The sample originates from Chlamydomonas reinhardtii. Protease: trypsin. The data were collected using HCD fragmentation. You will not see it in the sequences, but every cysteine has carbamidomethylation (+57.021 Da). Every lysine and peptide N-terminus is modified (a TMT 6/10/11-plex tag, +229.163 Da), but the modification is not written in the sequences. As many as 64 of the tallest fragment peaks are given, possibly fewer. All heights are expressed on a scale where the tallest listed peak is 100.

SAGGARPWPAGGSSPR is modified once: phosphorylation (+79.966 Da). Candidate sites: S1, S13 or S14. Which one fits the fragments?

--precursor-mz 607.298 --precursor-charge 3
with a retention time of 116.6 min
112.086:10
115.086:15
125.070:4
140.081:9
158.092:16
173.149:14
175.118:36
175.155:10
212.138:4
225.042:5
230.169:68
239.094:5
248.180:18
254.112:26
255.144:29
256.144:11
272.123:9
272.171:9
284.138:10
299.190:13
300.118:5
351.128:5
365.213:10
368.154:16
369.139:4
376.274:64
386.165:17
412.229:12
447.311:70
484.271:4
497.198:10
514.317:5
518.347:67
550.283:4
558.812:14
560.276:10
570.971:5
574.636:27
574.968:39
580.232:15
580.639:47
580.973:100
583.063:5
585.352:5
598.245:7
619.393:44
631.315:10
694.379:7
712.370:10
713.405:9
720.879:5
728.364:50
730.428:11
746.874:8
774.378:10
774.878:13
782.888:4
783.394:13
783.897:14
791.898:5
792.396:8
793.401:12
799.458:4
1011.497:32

When tested against y6 at 560.276, y8 at 728.364 and y10 at 1011.497, the placement at S1 holds and the placement at S13 does not. The observation of y6 at 560.276, y8 at 728.364 and y10 at 1011.497 is consistent with S1 and inconsistent with S14. S1 bears the modification, and the peptide is S[Phospho]AGGARPWPAGGSSPR.

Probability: 0.99
Ion assignments: 112.086 immonium R-NH3, 158.092 y1-NH3, 175.118 y1, 230.169 intact tag, 254.112 int. SSP-H2O, 255.144 y2-NH3, 272.123 int. SSP, 272.171 y2, 484.271 b4-H3PO4, 560.276 y6, 574.636 p-H3PO4³⁺, 574.968 p-H3PO4³⁺ iso1, 631.315 y7, 728.364 y8, 1011.497 y10